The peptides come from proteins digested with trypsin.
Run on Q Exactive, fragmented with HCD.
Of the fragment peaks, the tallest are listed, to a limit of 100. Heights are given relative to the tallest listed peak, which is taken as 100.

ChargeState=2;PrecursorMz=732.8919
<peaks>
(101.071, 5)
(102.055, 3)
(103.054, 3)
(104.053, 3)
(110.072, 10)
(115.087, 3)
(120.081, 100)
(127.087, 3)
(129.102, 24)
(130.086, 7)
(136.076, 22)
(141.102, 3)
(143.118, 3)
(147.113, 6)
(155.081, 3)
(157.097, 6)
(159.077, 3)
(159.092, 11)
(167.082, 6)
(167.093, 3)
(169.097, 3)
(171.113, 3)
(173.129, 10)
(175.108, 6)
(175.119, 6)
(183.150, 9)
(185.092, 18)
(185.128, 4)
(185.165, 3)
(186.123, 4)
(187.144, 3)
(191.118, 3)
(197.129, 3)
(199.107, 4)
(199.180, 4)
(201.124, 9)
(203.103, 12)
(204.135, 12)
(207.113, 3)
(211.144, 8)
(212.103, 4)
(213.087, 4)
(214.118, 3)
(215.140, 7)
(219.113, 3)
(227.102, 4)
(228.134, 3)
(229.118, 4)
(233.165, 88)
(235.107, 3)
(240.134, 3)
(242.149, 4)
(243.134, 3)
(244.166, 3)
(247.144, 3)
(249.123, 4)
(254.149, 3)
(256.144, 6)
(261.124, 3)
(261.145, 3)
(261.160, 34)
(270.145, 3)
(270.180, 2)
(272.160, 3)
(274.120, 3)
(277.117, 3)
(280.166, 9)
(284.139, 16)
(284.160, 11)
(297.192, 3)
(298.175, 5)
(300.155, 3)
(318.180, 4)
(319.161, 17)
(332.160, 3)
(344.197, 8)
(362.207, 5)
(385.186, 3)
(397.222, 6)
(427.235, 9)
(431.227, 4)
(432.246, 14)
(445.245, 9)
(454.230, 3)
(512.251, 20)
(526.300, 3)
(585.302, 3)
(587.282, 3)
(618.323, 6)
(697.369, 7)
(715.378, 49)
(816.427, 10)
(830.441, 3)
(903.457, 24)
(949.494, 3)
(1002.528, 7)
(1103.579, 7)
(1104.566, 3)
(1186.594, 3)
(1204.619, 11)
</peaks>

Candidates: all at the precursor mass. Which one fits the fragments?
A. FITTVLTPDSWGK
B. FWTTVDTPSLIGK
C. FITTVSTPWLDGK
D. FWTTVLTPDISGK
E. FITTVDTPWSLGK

Option C: FITTVSTPWLDGK. Totals of matched b and y ions: 8 for A, 2 for B, 13 for C, 2 for D and 9 for E.

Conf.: confident
Peak labels:
* 120.08 = imm(F)
* 233.17 = a2+
* 715.38 = y6+
* 261.16 = b2+
* 903.46 = y8+
* 129.10 = y1-H2O+
* 512.25 = internal PWLD
* 185.09 = internal TT-H2O
* 319.16 = y3+
* 284.14 = internal PW
* 432.25 = y4+
* 204.14 = y2+
* 203.10 = internal TT
* 1204.62 = y11+
* 159.09 = imm(W)
* 173.13 = internal TV-CO
* 816.43 = y7+
* 201.12 = internal TV
* 445.25 = b4-H2O+
* 344.20 = b3-H2O+
* 1103.58 = y10+
* 215.14 = internal IT
* 1002.53 = y9+
* 130.09 = y1-NH3+
* 697.37 = y6-H2O+
* 256.14 = internal PW-CO
* 147.11 = y1+
* 175.11 = internal TT-CO
* 397.22 = internal PWL
* 618.32 = y5+
* 362.21 = b3+
* 229.12 = internal LD
* 199.11 = internal TP
* 186.12 = y2-H2O+
* 171.11 = internal TP-CO
* 197.13 = internal IT-H2O
* 187.14 = internal IT-CO
* 385.19 = internal TPW